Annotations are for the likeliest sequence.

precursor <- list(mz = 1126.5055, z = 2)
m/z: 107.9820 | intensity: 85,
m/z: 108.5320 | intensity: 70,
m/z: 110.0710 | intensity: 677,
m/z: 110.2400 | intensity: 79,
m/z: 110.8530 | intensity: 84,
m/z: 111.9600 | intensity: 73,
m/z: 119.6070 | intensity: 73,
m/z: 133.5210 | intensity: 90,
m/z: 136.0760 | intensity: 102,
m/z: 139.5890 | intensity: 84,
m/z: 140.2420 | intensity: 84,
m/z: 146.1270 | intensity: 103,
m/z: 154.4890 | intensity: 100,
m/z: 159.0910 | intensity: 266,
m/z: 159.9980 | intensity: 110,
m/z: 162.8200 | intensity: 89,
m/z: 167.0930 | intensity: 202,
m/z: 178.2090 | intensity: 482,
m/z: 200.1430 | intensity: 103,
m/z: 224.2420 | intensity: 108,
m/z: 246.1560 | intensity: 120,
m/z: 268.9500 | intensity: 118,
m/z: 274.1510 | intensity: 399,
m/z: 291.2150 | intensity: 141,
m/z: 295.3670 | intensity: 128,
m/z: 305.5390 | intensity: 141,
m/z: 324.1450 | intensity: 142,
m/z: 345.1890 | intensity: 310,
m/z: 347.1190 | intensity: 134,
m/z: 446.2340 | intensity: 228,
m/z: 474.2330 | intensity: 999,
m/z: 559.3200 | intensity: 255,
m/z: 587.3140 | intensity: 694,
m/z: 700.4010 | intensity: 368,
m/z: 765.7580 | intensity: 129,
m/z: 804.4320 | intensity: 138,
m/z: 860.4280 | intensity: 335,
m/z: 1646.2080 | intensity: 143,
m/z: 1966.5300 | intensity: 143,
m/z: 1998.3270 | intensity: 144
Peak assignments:
b1	274.15
b2	345.19
b3	474.23
b4	587.31
b5	700.40
b6	860.43
a1	246.16
a3	446.23
a4	559.32
int HW	324.15
int C[Carbamidomethyl]W	347.12
H immonium	110.07
Y immonium	136.08
W immonium	159.09
Proposed sequence: [iTRAQ4plex]-EAELLC[Carbamidomethyl]WEDSAGHWLYE
Reliability: probable, 90%
Modifications: an iTRAQ 4-plex tag on the N-terminus and carbamidomethylation on C6
Formula: C99[13C]3H142N23[15N]O32S
Error: -2.2 ppm
Intensity explained: 61%
Residues whose order the peaks leave open: W7-E17

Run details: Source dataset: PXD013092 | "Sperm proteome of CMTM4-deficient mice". In terms of species, the sample is from Mus musculus. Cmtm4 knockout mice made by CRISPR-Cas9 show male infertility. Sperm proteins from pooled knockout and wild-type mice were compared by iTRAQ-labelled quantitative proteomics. Experimental condition: material: sperm; itraq mix: Cmtm4 knockout and wild type. The sample was digested using trypsin. The spectra were recorded on Q Exactive.